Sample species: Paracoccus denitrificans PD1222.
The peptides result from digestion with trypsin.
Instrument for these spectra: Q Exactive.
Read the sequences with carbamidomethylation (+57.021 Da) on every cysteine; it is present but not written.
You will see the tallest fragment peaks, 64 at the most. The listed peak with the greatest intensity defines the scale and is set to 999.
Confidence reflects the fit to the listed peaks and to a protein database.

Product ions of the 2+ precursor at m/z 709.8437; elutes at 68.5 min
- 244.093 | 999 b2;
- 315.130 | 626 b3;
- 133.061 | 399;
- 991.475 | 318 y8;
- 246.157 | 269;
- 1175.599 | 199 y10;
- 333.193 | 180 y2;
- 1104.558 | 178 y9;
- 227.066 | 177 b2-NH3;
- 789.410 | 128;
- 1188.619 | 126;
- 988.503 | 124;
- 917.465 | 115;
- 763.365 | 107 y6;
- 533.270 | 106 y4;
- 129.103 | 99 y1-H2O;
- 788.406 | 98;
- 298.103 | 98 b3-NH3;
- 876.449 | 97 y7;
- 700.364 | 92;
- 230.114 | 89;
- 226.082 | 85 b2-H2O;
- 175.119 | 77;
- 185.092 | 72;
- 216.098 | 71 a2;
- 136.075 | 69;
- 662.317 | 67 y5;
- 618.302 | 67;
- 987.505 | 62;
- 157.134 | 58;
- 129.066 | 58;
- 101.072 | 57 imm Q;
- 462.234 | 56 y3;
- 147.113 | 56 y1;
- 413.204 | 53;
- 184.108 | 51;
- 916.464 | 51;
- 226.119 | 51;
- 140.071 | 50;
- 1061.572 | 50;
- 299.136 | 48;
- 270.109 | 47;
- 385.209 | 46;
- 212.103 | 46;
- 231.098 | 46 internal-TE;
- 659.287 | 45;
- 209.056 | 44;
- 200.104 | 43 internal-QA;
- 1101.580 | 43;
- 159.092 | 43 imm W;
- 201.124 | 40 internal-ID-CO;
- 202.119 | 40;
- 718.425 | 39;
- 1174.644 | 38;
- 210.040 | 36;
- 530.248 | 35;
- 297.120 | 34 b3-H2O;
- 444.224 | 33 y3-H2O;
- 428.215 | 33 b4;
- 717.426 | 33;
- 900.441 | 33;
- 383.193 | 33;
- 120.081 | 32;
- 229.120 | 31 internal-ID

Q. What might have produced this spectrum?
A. {"DQAIDLTEAEWK": "very high, 99%"}
Looks chimeric with: QTSLAQGIWADAR [z=2] - 175.119 is y1; 230.114 is b2; 246.157 is y2; 618.302 is y5; 788.406 is y7; 916.464 is y8; 987.505 is y9